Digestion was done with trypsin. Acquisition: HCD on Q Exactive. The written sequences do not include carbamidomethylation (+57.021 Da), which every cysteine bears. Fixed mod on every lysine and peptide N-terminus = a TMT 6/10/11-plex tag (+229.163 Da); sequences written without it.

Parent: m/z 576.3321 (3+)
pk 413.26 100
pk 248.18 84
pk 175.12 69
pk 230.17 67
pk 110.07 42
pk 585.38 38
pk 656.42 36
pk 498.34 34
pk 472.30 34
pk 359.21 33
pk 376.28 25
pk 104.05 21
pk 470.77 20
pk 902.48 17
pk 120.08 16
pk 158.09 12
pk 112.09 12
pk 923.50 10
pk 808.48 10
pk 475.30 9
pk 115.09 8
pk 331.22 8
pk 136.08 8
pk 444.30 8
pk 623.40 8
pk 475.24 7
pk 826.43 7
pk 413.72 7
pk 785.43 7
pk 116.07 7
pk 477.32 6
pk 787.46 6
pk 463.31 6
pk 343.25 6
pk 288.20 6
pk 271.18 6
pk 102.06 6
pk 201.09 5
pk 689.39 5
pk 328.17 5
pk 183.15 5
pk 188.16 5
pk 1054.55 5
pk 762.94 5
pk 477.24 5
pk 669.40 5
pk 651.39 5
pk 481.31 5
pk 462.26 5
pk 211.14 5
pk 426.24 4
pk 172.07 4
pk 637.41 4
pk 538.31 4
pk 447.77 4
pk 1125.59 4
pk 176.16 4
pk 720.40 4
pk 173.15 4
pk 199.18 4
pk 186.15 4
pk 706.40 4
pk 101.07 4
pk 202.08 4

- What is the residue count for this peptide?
  13 amino acid residues.

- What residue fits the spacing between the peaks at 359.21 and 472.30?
  Difference 113.09, in line with leucine or isoleucine (L/I) (residue mass 113.08).

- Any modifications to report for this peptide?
  Yes. What should be reported: deamidation on N6.

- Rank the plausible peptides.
  EILAMN[Deamidated]GNRPILR
Certainty: firm

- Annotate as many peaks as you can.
  imm. E 102.06, imm. M 104.05, imm. R-NH3 112.09, y1-NH3+ 158.09, GN internal 172.07, y1+ 175.12, PI-CO internal 183.15, PI internal 211.14, whole tag 230.17, y2-NH3+ 271.18, y2+ 288.20, GNR internal 328.17, a1+ 331.22, b1+ 359.21, y7++ 413.26, a2+ 444.30, y8-NH3++ 462.26, y8++ 470.77, b2+ 472.30, y4-NH3+ 481.31, y4+ 498.34, b3+ 585.38, y5-NH3+ 637.41, b4+ 656.42, b11++ 720.40, b5+ 787.46, y7-NH3+ 808.48, b6+ 902.48, y8-NH3+ 923.50, y9-NH3+ 1054.55, y10-NH3+ 1125.59

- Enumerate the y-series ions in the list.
  y1, y2, y4, y7 and y8.

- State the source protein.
  Adipocyte enhancer-binding protein 1 (Aebp1, Q640N1), residues 983 to 995.

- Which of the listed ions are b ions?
  b1, b2, b3, b4, b5, b6 and b11.

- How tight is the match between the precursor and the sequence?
  Theoretical m/z 576.3327; mass error -1.0 ppm.